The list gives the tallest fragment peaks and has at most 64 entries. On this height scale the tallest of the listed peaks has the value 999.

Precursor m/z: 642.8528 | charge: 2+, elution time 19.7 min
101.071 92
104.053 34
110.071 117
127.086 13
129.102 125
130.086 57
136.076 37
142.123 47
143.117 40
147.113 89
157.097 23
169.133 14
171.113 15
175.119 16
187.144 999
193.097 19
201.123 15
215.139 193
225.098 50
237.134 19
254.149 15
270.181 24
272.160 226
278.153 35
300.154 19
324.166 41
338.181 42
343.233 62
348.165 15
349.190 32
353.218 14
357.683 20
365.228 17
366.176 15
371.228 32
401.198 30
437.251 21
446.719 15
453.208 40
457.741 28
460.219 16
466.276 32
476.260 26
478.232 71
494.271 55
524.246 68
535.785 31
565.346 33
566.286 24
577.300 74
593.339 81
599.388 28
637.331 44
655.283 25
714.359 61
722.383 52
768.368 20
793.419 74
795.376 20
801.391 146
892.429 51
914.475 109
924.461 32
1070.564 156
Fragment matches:
y1: 147.113
y2: 278.153
y3: 349.190
y4: 478.232
y5: 577.300
y6: 714.359
y6++: 357.683
y7: 801.391
y7++: 401.198
y8: 914.475
y8++: 457.741
y10: 1070.564
y10++: 535.785
b2: 215.139
b3: 272.160
b4: 371.228
y1-H2O: 129.102
y1-NH3: 130.086
y4-H2O: 460.219
b3-H2O: 254.149
b4-H2O: 353.218
a2: 187.144
a4: 343.233
internal-IG-CO: 143.117
internal-GV: 157.097
internal-IG: 171.113
internal-IS: 201.123
internal-SH: 225.098
internal-HV: 237.134
internal-IGV: 270.181
internal-VEA: 300.154
internal-SHV: 324.166
internal-ISH: 338.181
internal-HVE-H2O: 348.165
internal-HVE: 366.176
internal-VISH: 437.251
internal-SHVE: 453.208
M immonium: 104.053
H immonium: 110.071
Potential peptides:
1. TIGVISHVEAMK | confident, 99%
PTMs: none; Error: +0.2 ppm; Explained intensity: 77%; Bonds covered: 10 of 11; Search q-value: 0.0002; Measured neutral mass: 1283.691 Da

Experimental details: The proteins were cleaved with trypsin. Fragmentation mode: HCD.